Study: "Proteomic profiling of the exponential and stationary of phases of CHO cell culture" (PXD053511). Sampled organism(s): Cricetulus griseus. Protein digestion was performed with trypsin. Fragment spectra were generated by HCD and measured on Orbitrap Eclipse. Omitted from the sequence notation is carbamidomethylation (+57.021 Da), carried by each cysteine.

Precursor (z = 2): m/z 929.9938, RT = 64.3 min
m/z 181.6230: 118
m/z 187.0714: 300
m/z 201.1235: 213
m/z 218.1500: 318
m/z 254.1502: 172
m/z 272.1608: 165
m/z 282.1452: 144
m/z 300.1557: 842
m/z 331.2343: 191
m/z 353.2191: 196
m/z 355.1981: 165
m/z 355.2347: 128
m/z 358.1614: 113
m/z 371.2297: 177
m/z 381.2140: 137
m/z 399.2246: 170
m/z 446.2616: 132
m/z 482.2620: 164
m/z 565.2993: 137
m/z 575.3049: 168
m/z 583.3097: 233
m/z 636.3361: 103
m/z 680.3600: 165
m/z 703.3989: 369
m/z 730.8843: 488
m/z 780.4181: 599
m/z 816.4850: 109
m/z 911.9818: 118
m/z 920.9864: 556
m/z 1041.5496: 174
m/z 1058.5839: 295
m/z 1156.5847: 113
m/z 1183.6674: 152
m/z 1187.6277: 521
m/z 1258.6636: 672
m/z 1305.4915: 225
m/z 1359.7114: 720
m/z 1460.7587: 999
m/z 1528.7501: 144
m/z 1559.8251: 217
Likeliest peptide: EGIVTTAEQNIKEDIAK (prob. 99%)
Modifications: none
Formula: C79H135N21O30
Mass error: +2.5 ppm
Share of listed intensity explained: 86%
Backbone bonds with an ion: 13 of 16
Order not shown by the fragments: E1-G2, Q9-N10, A16-K17
What each peak is:
b2: 187.0714
y2-NH3: 201.1235
y2: 218.1500
a3: 272.1608
b3-H2O: 282.1452
b3: 300.1557
y3: 331.2343
internal-EDI: 358.1614
a4: 371.2297
b4-H2O: 381.2140
b4: 399.2246
y4: 446.2616
b5-H2O: 482.2620
y5: 575.3049
b6-H2O: 583.3097
y12++: 680.3600
y6: 703.3989
y13++: 730.8843
y14++: 780.4181
y7: 816.4850
precursor-H2O++: 920.9864
y9-NH3: 1041.5496
y9: 1058.5839
b11: 1156.5847
y10: 1187.6277
y11: 1258.6636
y12: 1359.7114
y13: 1460.7587
b14: 1528.7501
y14: 1559.8251